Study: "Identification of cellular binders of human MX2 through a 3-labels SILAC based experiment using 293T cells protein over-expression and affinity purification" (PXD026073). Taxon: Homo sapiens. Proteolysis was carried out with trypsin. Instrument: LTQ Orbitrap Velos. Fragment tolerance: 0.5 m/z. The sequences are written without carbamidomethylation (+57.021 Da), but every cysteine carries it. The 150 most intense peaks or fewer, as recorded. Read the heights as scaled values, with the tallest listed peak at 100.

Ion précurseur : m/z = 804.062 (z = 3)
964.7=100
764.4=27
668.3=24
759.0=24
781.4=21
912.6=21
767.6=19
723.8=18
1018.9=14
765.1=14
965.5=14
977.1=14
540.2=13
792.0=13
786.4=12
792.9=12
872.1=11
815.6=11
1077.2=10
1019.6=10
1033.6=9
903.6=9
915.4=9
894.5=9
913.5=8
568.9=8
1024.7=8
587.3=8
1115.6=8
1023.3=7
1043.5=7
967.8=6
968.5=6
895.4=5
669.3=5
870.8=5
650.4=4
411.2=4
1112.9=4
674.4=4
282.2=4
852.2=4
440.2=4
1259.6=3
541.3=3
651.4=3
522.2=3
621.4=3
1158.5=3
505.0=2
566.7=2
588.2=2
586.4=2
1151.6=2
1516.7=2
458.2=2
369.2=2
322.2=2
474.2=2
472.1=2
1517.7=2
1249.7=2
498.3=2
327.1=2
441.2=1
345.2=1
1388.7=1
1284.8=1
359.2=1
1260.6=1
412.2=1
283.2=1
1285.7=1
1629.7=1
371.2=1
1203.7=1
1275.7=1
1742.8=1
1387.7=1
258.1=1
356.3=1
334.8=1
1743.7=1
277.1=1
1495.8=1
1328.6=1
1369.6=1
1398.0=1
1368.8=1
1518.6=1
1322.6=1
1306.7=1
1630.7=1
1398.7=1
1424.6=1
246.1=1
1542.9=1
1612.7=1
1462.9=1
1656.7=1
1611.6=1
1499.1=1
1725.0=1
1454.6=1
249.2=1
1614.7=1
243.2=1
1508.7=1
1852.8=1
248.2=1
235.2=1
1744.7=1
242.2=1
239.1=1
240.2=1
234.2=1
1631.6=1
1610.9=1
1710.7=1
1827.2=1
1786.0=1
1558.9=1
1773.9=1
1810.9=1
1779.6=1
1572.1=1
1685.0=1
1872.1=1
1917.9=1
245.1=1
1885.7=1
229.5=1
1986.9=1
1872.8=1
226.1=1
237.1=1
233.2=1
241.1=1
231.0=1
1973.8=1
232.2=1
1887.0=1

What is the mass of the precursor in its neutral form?
Neutral mass: 2409.164 Da; formula: (m/z − 1.00728) × 3.

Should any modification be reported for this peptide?
Yes, the peptide has a heavy SILAC label on R21.

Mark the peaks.
282.2: y2
411.2: y3
540.2: y4
668.3: y5
781.4: y6
894.5: y7
1151.6: y9
912.6: y15++
977.1: y16++
1033.6: y17++
1077.2: y18++
587.3: b6
674.4: b7
915.4: b9
1043.5: b10
1158.5: b11
1259.6: b12
759.0: b14++
815.6: b15++
872.1: b16++
1115.6: b20++
650.4: y5-H2O
764.4: y6-NH3
903.6: y15-H2O++
1024.7: y17-H2O++
440.2: b5-H2O
621.4: b12-H2O++
412.2: y3 isotope
441.2: b5-H2O isotope
541.3: y4 isotope
588.2: b6 isotope
669.3: y5 isotope
895.4: y7 isotope
1260.6: b12 isotope

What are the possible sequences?
- DAASLESQLQDTQELLQEETR(+6.02) [0.99]

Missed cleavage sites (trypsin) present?
The peptide contains none.

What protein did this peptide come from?
Myosin-10 (MYH10, P35580), residues 1309 to 1329.

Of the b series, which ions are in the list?
b6, b7, b9, b10, b11, b12, b14, b15, b16 and b20.

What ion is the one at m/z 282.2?
At m/z 282.2: y2, corresponding to the last 2 residues (TR), charge 1+.